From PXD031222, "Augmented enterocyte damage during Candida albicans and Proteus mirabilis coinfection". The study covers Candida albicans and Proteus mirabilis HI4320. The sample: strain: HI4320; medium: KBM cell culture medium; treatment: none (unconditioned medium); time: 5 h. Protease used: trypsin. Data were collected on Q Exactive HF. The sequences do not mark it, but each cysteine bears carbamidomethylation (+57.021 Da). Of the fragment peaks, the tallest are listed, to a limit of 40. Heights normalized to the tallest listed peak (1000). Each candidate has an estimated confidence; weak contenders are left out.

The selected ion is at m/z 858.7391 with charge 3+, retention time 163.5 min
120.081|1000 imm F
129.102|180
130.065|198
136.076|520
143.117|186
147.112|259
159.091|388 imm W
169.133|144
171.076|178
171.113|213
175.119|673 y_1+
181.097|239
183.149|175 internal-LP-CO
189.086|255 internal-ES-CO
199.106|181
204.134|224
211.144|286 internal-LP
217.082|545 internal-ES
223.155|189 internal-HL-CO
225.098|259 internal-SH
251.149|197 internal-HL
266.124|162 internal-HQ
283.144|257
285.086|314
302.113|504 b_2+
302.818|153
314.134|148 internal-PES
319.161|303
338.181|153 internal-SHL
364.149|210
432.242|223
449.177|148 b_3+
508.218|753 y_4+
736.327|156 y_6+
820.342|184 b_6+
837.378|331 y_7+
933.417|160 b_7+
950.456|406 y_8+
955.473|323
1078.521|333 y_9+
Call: WDFFSHLPESLHQLTIDMSDR
Confidence: 99%
PTMs: none
Precursor mass error: -2.1 ppm
Matched intensity: 63%
Taxon: Proteus mirabilis
Neutral mass: 2573.195 Da
Residues whose order the peaks leave open: W1-D2, F4-H6, P8-H12, I16-D17, M18-D20